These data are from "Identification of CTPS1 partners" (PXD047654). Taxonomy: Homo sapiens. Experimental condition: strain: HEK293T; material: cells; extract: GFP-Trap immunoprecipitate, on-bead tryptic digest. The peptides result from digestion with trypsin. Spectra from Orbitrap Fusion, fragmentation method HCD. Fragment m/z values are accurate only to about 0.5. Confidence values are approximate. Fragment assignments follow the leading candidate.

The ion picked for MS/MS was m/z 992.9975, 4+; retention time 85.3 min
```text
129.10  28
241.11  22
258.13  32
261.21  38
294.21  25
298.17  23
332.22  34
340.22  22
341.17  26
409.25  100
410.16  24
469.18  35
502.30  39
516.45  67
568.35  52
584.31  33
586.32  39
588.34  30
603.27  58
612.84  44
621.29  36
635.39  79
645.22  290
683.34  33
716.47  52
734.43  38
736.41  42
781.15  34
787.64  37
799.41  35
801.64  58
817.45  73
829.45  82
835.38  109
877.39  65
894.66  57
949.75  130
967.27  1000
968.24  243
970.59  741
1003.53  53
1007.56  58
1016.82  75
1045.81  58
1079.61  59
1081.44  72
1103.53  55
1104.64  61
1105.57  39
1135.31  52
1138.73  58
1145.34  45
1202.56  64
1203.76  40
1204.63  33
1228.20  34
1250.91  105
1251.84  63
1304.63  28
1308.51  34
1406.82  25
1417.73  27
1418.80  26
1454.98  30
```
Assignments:
y2	261.21
y3	332.22
y5	516.45
y8	829.45
y18^2	967.27
y18^3	645.22
y19^2	1016.82
y23^2	1250.91
y27^2	1454.98
y27^3	970.59
b2	258.13
b5	621.29
b6	734.43
b7	835.38
y1-18	129.10
b2-17	241.11
b4-18	502.30
b5-18	603.27
b7-18	817.45
b7-18^2	409.25
Match: EQFDTLTPEPPVDPNQEVPPGPPRFQQVPTDALANK (very likely)
Modifications: none; Monoisotopic mass: 3967.9592 Da; Error: +0.4 ppm; Intensity explained: 58%; Bond coverage: 12 of 35; Source protein: La-related protein 1 (LARP1, Q6PKG0); Position in protein: 718-753; Protein's organism: Homo sapiens; Neutral mass: 3967.961 Da